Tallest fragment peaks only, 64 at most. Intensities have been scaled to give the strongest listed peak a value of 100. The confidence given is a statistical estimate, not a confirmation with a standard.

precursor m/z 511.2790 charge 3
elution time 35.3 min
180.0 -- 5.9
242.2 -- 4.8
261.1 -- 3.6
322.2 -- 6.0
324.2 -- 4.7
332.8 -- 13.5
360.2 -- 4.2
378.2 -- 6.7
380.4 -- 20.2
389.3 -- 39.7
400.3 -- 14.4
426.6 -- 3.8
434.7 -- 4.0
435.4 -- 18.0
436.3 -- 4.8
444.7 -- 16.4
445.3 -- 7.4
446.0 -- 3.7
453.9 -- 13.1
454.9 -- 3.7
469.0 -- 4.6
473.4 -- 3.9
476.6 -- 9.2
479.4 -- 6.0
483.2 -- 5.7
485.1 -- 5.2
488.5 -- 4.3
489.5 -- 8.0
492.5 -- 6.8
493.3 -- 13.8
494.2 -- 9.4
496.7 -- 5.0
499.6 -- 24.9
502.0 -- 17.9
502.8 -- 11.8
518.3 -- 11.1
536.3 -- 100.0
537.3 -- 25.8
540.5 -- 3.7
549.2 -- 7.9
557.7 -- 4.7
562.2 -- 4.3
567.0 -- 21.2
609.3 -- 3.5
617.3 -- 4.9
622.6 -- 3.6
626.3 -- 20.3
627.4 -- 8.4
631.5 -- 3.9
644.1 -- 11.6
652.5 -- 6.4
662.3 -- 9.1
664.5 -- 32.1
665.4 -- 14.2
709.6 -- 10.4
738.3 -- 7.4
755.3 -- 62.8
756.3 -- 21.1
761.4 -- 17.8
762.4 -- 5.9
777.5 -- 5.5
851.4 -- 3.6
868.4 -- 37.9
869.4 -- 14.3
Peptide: NREPEEIKTIFR
Conf.: very high
Other candidates: n/a
Mods: none | Monoisotopic mass: 1530.8154 Da | Precursor error: -0.2 ppm | Share of listed intensity explained: 61% | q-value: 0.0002 | Order not fixed by the main ion series: P4-E5, T9-I10, F11-R12
Assigned peaks:
322.2: y2
536.3: y4
664.5: y5
777.5: y6
389.3: y6++
453.9: y7++
567.0: y9++
631.5: y10++
709.6: y11++
400.3: b3
626.3: b5
755.3: b6
868.4: b7
434.7: b7++
380.4: y6-H2O++
609.3: b5-NH3
738.3: b6-NH3
851.4: b7-NH3
518.3: y8++ or y4-H2O
537.3: y4 isotope
627.4: b5 isotope
665.4: y5 isotope
756.3: b6 isotope
869.4: b7 isotope

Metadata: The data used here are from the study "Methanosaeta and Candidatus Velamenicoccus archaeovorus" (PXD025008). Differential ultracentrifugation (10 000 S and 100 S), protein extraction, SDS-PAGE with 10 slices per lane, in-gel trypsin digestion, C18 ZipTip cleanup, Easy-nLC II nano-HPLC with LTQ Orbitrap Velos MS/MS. Proteins were proteolysed with trypsin. Instrument: LTQ Orbitrap Velos, CID. Fragment m/z values are accurate only to about 0.5.